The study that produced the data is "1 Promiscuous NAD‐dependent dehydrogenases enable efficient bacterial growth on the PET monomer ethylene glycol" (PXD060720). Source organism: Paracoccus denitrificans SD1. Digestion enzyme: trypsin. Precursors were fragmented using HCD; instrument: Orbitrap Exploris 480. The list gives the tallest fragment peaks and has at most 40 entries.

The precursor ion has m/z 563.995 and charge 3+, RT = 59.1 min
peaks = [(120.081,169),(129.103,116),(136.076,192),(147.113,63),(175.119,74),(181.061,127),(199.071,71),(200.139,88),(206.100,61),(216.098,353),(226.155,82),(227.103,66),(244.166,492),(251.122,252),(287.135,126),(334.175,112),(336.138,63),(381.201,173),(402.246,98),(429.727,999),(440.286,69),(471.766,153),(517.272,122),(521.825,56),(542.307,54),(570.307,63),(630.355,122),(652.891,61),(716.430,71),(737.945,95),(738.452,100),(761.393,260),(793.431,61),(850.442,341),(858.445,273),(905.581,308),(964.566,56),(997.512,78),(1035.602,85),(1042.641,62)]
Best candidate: SQAVYVHPALLAPVPK (99%)
Molecular formula: C80H128N20O20; Explained intensity: 38%; Cleavages seen: 8 of 15; From protein: Iron-containing alcohol dehydrogenase (Pden_3210, A1B6Z7); Residues: 181-196; Organism: Paracoccus denitrificans; Precursor neutral mass: 1688.963 Da
Fragment annotation: 129.103: y_1-H2O | 136.076: immonium Y | 147.113: y_1 | 199.071: b_2-NH3 | 216.098: b_2 | 226.155: y_2-H2O | 244.166: y_2 | 287.135: b_3 | 334.175: AVY internal | 440.286: y_4 | 521.825: y_10^2 | 652.891: y_12^2 | 737.945: y_14^2 | 738.452: y_14^2 iso1 | 905.581: y_9 | 1042.641: y_10